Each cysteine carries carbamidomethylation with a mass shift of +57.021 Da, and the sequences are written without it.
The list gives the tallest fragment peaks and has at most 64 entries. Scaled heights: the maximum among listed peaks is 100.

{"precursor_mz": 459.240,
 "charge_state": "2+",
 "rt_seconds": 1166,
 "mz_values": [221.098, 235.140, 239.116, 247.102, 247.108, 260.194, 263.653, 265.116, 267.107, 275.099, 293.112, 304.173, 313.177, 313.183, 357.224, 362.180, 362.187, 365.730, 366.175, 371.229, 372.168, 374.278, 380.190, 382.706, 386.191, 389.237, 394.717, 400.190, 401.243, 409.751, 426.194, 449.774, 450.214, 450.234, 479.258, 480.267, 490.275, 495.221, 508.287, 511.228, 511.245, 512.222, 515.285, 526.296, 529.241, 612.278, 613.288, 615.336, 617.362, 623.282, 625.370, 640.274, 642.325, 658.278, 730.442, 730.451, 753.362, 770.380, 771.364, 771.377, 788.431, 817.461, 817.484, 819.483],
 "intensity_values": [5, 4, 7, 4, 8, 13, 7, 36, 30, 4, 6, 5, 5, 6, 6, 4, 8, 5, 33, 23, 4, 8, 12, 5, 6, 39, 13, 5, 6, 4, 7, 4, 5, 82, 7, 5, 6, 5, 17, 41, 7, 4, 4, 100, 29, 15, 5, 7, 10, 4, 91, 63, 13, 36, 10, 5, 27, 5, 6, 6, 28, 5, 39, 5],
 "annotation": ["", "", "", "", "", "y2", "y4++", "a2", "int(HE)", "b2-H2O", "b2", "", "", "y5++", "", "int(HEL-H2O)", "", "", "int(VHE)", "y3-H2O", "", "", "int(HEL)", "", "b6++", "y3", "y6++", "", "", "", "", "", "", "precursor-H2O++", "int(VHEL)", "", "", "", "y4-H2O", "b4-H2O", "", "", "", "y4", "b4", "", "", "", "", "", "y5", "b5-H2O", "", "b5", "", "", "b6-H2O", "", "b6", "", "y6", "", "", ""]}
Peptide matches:
#1 EYVHELK | 99%
Modified residues: none; Formula: C42H64N10O13; Calculated monoisotopic mass: 916.4654 Da; Share of listed intensity explained: 74%; Bond coverage: 6 of 6; Source protein: F420-non-reducing hydrogenase vhc iron-sulfur subunit D (NEF87_002029, A0ABY6HQH3); Species: Candidatus Lokiarchaeum; Precursor neutral mass: 916.465 Da

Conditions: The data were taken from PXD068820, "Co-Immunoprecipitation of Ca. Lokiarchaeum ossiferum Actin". Sample origin: Candidatus Lokiarchaeum ossiferum. Experimental condition: material: formaldehyde-crosslinked cell lysate; treatment: IgG beads (control); extract: immunoprecipitation, on-bead digest. The sample was digested using trypsin. Acquisition was done on timsTOF HT.